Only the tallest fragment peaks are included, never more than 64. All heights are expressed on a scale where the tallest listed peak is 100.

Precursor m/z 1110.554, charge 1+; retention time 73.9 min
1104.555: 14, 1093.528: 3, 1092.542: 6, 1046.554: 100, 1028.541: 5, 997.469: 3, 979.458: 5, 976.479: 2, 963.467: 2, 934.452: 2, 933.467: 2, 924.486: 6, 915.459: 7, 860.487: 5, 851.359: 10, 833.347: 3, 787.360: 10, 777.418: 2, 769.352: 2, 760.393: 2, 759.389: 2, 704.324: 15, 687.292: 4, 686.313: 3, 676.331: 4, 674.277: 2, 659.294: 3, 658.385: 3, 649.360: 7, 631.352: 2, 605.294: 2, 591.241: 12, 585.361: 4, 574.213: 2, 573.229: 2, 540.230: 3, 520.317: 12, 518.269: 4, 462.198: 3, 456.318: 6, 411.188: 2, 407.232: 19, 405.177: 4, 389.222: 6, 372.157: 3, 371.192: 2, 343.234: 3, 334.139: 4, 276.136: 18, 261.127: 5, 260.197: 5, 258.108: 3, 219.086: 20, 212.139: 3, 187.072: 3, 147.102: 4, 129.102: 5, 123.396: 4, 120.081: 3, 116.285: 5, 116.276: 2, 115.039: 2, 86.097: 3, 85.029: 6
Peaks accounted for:
- 86.097: imm(L/I)
- 120.081: imm(F)
- 187.072: b2
- 260.197: y2
- 334.139: b3
- 343.234: y3-CH4SO
- 371.192: internal-QEL
- 389.222: y3-H2O
- 405.177: internal-EFQ
- 407.232: y3
- 456.318: y4-CH4SO
- 462.198: b4
- 520.317: y4
- 573.229: b5-H2O
- 574.213: b5-NH3
- 585.361: y5-CH4SO
- 591.241: b5
- 631.352: y5-H2O
- 649.360: y5
- 676.331: a6
- 686.313: b6-H2O
- 687.292: b6-NH3
- 704.324: b6
- 760.393: y6-NH3
- 777.418: y6
- 787.360: b7-CH4SO
- 833.347: b7-H2O
- 851.359: b7
- 860.487: y7-CH4SO
- 915.459: b8-CH4SO
- 924.486: y7
- 979.458: b8
- 1046.554: precursor-CH4SO
- 1092.542: precursor-H2O
- 1093.528: precursor-NH3
Best match: GEFQELM[Oxidation]KL (almost certain)
Protein: Mediator of RNA polymerase II transcription subunit 4 (MED4, Q9NPJ6)

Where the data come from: The sample analysed here came from Homo sapiens. Sample details: strain: HMy2.C1R transfected with HLA-B*40:02; material: B lymphoblastoid cells; extract: HLA class I-bound peptides (W6/32 immunoaffinity, acid elution). Keep in mind that nobody digested this sample with a protease before measuring it. Fragmentation was carried out by HCD, with Q Exactive as the instrument.